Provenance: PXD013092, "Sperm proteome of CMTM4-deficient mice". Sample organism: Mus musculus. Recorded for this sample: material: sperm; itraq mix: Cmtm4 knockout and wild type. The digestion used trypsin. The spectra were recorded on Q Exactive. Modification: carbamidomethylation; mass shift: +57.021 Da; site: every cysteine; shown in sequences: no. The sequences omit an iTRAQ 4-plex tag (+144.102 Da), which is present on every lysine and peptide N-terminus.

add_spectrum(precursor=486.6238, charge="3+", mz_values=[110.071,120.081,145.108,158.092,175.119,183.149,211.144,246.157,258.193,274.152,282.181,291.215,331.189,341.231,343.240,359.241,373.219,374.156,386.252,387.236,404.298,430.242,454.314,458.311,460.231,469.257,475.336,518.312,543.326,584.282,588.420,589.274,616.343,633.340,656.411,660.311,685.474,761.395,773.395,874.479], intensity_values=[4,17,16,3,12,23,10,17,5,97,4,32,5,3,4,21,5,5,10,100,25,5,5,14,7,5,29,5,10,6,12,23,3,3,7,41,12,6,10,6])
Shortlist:
  WEEAIPLALK (firm)
Formula: C64[13C]6H112N14[15N]2O17
Monoisotopic mass: 1456.8533 Da
Precursor mass error: -2.6 ppm
Share of listed intensity explained: 37%
Species: Mus musculus
Measured neutral mass: 1456.850 Da
Order not shown by the fragments: none
Marked peaks: 145.108 = whole tag, 282.181 = int. AIP, 291.215 = y1, 331.189 = b1, 343.240 = y5++, 404.298 = y2, 458.311 = y3-NH3, 460.231 = b2, 475.336 = y3, 588.420 = y4, 589.274 = b3, 660.311 = b4, 685.474 = y5, 773.395 = b5